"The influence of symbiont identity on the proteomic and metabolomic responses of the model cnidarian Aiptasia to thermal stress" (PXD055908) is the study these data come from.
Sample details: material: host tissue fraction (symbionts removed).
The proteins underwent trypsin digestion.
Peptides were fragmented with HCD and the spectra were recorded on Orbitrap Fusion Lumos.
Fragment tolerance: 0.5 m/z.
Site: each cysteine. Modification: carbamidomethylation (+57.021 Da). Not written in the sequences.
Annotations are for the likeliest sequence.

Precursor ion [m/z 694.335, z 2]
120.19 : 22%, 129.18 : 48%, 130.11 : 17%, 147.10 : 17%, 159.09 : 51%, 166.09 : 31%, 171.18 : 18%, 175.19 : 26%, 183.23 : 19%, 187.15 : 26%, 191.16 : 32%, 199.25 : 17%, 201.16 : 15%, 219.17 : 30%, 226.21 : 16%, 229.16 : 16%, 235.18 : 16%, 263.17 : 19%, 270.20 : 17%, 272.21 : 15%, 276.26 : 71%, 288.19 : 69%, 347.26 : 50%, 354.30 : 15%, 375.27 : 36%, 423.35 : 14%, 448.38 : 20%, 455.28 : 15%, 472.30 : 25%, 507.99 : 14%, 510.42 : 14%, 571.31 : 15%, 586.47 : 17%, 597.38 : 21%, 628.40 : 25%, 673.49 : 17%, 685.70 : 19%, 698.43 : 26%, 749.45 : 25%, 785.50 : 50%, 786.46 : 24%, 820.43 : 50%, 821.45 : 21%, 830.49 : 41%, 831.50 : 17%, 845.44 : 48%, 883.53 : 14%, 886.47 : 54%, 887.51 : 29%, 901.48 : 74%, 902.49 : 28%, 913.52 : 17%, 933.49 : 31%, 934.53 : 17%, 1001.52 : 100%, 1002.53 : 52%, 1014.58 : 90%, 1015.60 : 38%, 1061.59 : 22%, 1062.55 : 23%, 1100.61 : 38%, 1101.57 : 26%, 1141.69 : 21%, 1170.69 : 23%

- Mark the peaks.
  y2 (288.19); y7 (820.43); b10 (1100.61); y6^2+ (375.27); y8 (933.49); b10 isotope (1101.57); y1 (175.19); y6 (749.45); y9 (1061.59); y7 isotope (821.45); y3 (448.38); precursor-H2O^2+ (685.70); a2 (171.18); b2 (199.25); y2-H2O (270.20); y8 isotope (934.53); b4 (455.28)

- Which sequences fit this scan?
  TPQQIAGEDCIR - 99%

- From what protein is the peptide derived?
  ATP-dependent DNA helicase II subunit 2 (A0A913X188), residues 90 to 101.